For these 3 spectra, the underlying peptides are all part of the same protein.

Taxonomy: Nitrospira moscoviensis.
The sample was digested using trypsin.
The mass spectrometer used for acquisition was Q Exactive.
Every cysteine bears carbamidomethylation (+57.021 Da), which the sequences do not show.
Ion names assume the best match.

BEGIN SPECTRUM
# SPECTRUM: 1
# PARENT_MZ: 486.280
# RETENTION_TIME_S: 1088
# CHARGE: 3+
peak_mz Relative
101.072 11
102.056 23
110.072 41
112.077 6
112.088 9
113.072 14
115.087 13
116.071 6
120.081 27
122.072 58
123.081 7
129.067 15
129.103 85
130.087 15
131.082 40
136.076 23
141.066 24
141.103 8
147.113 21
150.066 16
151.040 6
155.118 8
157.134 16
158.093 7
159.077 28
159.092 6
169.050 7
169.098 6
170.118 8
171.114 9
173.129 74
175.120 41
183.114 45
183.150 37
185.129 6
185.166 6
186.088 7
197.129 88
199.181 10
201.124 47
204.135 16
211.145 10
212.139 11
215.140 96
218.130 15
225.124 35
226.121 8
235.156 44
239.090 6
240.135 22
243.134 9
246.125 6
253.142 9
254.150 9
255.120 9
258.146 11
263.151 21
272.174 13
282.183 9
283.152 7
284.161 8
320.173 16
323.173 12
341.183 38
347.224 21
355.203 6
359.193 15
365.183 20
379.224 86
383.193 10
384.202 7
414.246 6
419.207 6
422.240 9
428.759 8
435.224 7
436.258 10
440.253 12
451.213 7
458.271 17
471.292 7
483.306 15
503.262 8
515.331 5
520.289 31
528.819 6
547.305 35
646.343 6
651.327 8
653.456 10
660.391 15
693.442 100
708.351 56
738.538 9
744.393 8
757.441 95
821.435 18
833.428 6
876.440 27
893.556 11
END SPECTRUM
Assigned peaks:
* 693.44 = y(6)-CH4SO+
* 215.14 = a(2)+
* 757.44 = y(6)+
* 379.22 = y(6)++
* 175.12 = y(1)+
* 547.31 = y(4)+
* 225.12 = b(2)-H2O+
* 102.06 = a(1)+
* 240.14 = internal GTV-H2O
* 347.22 = y(6)-CH4SO++
* 660.39 = y(5)+
* 359.19 = internal GTVT
* 483.31 = y(4)-CH4SO+
* 272.17 = y(2)+
* 258.15 = internal GTV
* 893.56 = y(8)-CH4SO+
* 383.19 = b(4)-H2O+
* 243.13 = b(2)+
* 112.09 = immonium R-NH3
* 428.76 = y(7)++
* 158.09 = y(1)-NH3+
* 419.21 = y(3)+
* 528.82 = y(9)++
Top candidate: ELGTVTVPIKM(ox)PR [0.99]

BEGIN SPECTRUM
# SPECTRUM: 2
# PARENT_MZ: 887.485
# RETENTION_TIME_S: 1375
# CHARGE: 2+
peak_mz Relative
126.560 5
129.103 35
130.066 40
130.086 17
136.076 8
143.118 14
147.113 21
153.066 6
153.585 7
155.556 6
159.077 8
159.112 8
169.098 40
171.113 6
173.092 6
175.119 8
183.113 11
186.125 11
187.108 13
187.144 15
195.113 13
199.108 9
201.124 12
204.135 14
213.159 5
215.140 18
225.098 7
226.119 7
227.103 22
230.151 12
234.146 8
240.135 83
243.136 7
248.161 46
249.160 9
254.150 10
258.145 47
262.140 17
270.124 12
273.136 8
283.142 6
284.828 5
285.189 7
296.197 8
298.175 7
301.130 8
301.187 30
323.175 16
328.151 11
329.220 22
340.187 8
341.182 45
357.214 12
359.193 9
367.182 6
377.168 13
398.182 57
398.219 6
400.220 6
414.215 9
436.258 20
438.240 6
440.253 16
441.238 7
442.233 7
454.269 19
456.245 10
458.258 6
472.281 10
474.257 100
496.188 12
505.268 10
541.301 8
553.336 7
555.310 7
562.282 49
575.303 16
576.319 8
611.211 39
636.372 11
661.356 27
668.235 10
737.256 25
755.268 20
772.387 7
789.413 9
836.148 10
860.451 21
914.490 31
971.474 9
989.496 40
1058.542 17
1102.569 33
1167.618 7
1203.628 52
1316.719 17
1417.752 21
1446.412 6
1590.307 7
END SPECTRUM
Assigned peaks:
* 240.14 = b(3)-H2O+
* 1203.63 = y(11)+
* 562.28 = y(5)+
* 258.15 = b(3)+
* 169.10 = b(2)-H2O+
* 989.50 = y(9)+
* 129.10 = y(1)-H2O+
* 1102.57 = y(10)+
* 661.36 = y(6)+
* 329.22 = a(4)+
* 1417.75 = y(13)+
* 147.11 = y(1)+
* 860.45 = y(8)+
* 1316.72 = y(12)+
* 262.14 = y(2)+
* 130.09 = y(1)-NH3+
* 440.25 = b(5)-H2O+
* 377.17 = y(3)+
* 187.11 = b(2)+
* 357.21 = b(4)+
* 230.15 = a(3)+
* 505.27 = y(4)+
* 359.19 = internal SAVT
* 789.41 = y(7)+
* 971.47 = y(9)-H2O+
* 159.11 = a(2)+
* 772.39 = y(7)-NH3+
* 553.34 = b(6)-H2O+
* 442.23 = internal IEAQ
* 400.22 = internal VGKD
* 458.26 = b(5)+
Top candidate: VSAVTLTIEAQVGKDDK [0.99]

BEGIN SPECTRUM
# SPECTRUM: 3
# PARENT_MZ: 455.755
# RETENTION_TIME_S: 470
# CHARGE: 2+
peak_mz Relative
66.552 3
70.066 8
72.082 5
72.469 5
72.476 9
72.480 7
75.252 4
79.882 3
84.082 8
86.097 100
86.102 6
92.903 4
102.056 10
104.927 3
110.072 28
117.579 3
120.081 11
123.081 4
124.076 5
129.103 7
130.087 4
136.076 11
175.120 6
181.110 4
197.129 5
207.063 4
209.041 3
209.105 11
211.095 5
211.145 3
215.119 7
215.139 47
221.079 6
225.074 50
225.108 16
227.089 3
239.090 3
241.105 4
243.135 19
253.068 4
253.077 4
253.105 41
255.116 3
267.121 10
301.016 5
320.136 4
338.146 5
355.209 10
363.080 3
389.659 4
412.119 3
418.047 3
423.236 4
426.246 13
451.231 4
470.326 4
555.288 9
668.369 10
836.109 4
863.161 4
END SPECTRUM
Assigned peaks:
* 86.10 = immonium L/I
* 215.14 = a(2)+
* 110.07 = immonium H
* 243.14 = b(2)+
* 426.25 = y(4)+
* 209.11 = internal AH
* 668.37 = y(6)+
* 355.21 = y(3)+
* 102.06 = immonium E
* 555.29 = y(5)+
* 84.08 = immonium K-NH3
* 129.10 = y(1)-H2O+
* 338.15 = internal EAH
* 451.23 = internal IEAH
* 320.14 = internal EAH-H2O
* 181.11 = internal AH-CO
* 130.09 = y(1)-NH3+
Top candidate: LEIEAHAK [0.95]

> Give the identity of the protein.
Large ribosomal subunit protein bL9 (rplI, A0A0K2G6G8).

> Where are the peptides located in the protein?
LEIEAHAK (63-70), VSAVTLTIEAQVGKDDK (72-88), ELGTVTVPIKMPR (122-134).

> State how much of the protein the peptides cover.
Coverage 24% (38/158 residues).